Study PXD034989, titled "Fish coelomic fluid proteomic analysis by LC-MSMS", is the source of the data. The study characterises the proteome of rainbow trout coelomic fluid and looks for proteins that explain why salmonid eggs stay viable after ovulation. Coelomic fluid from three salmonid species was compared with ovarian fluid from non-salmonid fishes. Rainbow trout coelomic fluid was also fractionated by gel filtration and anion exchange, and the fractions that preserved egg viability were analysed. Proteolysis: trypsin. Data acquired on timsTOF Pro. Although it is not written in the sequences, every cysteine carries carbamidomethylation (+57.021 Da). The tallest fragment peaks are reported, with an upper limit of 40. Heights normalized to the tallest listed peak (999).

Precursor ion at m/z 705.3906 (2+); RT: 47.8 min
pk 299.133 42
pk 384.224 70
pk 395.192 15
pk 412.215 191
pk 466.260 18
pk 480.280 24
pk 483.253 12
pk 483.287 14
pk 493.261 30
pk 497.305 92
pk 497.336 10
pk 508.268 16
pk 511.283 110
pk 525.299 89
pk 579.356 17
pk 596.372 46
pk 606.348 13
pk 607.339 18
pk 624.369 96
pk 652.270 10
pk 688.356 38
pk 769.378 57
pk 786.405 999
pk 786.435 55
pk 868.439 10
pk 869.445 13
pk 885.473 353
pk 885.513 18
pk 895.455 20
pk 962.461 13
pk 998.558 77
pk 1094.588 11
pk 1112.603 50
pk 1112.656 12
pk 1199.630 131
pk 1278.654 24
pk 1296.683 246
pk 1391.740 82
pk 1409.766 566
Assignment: LPSNIVPNTAVER
ID confidence: 99%
Mods: none; Elemental formula: C61H104N18O20; Calculated monoisotopic mass: 1408.7674 Da; Error: -0.6 ppm; Intensity explained: 89%; Bond coverage: 6 of 12; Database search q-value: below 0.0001; Protein: Complement component 5 (c5, A0A8C9XJE4); Residues: 976-988; Precursor neutral mass: 1408.767 Da; Order not fixed by the main ion series: P7-R13
Ion assignments: 299.133: int(PSN) | 384.224: a(4) | 395.192: b(4)-NH3 | 412.215: b(4) | 483.253: int(PNTAV) | 497.305: a(5) | 508.268: b(5)-NH3 | 511.283: int(PSNIV) | 525.299: b(5) | 596.372: a(6) | 607.339: b(6)-NH3 | 624.369: b(6) | 769.378: y(7)-NH3 | 786.405: y(7) | 868.439: y(8)-NH3 | 885.473: y(8) | 998.558: y(9) | 1094.588: y(10)-H2O | 1112.603: y(10) | 1199.630: y(11) | 1296.683: y(12) | 1409.766: precursor